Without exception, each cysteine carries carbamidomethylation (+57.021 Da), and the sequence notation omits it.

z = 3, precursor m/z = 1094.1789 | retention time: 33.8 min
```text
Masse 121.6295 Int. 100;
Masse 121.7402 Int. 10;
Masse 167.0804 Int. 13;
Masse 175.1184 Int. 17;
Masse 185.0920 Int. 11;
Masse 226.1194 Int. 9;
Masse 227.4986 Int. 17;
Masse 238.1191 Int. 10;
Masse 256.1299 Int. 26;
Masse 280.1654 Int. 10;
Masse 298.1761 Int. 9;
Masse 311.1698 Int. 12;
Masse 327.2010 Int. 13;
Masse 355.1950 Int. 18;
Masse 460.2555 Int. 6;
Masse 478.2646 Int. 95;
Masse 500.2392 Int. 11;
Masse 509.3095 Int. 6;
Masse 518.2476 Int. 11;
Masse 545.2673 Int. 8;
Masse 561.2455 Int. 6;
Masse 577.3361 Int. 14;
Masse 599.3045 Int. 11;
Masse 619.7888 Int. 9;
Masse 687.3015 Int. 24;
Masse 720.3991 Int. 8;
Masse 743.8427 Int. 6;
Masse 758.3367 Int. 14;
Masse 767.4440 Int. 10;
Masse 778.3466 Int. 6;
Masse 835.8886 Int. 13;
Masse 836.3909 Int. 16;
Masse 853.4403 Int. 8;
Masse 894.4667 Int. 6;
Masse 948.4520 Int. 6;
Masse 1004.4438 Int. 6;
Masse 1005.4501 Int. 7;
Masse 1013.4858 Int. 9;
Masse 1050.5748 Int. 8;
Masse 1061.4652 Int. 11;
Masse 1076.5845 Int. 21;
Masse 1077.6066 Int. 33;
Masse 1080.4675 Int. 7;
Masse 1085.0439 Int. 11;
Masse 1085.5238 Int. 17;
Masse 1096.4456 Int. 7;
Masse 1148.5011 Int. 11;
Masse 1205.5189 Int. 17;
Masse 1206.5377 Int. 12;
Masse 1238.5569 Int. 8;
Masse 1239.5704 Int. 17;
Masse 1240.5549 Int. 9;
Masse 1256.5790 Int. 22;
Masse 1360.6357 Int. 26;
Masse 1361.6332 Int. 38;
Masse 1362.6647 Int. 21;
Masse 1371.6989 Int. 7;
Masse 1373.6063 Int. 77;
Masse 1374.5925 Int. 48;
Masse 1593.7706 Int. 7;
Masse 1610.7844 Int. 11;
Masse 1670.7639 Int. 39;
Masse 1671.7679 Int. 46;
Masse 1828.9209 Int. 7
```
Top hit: QNEKEEPQSSVPSAVPSLPAGSGPENCDLEK
Match confidence: very likely
Modifications: only the fixed ones | Error: -1.6 ppm | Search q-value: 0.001 | Observed mass: 3279.515 Da
Peak assignments: y6 at 778.3466, y8 at 1004.4438, y9 at 1061.4652, y10 at 1148.5011, y11 at 1205.5189, y13 at 1373.6063, y13^2+ at 687.3015, y14^2+ at 743.8427, y16 at 1670.7639, y16^2+ at 835.8886, y29^3+ at 1013.4858, b4 at 500.2392, b6 at 758.3367, b11 at 1256.5790, b15 at 1610.7844, b11-H2O at 1238.5569, b11-NH3 at 1239.5704, b11-H2O^2+ at 619.7888, b15-NH3 at 1593.7706, int. PAG at 226.1194, int. PSA-H2O at 238.1191, int. PSA at 256.1299, int. PSL-H2O at 280.1654, int. PSL at 298.1761, y16^2+ M+1 at 836.3909, y8 M+1 at 1005.4501, y16 M+1 at 1671.7679

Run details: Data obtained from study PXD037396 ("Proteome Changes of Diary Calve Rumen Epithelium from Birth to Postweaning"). The biological source of the sample is Bos taurus. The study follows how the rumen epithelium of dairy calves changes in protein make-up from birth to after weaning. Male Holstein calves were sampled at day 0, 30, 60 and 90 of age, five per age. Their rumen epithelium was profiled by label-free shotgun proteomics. Digestion: trypsin. Note that the data were acquired on Q Exactive HF with HCD fragmentation.